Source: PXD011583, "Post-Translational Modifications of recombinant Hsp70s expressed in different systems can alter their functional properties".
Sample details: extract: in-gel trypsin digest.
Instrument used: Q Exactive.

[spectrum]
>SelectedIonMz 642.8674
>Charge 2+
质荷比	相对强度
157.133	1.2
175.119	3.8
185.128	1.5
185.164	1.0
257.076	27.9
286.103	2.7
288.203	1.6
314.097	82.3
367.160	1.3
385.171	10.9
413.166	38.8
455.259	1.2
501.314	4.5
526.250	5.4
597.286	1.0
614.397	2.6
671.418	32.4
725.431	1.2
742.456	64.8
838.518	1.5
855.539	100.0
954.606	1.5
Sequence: no peptide assigned
Measured neutral mass: 1283.720 Da